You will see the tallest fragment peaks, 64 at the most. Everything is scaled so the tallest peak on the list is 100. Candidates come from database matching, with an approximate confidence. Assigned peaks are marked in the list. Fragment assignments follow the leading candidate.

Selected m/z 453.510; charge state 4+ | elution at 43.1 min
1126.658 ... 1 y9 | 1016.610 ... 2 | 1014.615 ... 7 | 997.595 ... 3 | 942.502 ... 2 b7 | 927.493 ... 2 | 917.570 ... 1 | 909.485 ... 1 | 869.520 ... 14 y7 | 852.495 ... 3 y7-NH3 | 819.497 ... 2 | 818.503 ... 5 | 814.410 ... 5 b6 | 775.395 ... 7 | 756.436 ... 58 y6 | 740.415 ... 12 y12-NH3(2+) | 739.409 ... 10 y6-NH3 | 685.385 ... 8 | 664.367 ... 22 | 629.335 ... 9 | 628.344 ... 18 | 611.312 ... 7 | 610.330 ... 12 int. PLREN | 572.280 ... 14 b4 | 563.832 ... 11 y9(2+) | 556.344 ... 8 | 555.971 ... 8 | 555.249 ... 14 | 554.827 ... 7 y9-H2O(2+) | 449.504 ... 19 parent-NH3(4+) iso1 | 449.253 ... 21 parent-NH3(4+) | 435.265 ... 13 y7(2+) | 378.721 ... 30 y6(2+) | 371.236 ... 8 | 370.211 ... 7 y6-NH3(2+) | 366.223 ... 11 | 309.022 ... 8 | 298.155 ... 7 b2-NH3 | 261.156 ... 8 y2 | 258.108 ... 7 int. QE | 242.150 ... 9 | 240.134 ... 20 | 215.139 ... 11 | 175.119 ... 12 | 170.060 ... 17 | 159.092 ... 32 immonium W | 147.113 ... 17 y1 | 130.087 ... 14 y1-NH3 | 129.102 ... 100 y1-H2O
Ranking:
1. KWQELEKLPLRENK: almost certain
PTMs: none
Formula: C82H135N23O23
Monoisotopic mass: 1810.0101 Da
Explained intensity: 65%
Bonds covered: 7 of 13
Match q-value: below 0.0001
Protein match: TRIO and F-actin-binding protein (Triobp, Q99KW3)
Residues: 1679-1692
Organism: Mus musculus
Residues the ladder does not order: K1-E4, P9-E12

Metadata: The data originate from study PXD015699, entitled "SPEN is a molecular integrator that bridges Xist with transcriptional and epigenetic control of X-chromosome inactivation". Species of origin: Mus musculus. Proteolysis: trypsin. Mass spectrometer Q Exactive HF-X, fragmentation HCD.